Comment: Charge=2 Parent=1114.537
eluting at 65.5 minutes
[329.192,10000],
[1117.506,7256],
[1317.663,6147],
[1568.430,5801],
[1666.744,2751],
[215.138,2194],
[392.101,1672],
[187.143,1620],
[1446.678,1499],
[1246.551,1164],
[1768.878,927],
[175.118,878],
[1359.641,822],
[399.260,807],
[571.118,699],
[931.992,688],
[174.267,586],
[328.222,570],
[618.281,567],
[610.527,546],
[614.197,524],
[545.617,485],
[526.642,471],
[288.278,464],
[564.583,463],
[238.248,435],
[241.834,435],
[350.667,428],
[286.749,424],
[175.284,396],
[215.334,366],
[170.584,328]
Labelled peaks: y1 at 175.118, y3 at 329.192, y6 at 618.281, y11 at 1117.506, y12 at 1246.551, y13 at 1359.641, y14 at 1446.678, y16 at 1666.744, b2 at 215.138, b3 at 328.222, b4 at 399.260, a2 at 187.143
Peptide matches:
  TLIAYGYSLEPISSDSSDPGR | confident, 99%
PTMs: none
Formula: C97H150N24O36
Cleavages seen: 11 of 20
Precursor neutral mass: 2227.059 Da

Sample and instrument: Taxonomy: Schistosoma mansoni. The sample: material: esophageal fragment of adult worm; time: adult, 45 days after mouse infection. Enzyme: trypsin. Instrument used: Q Exactive HF.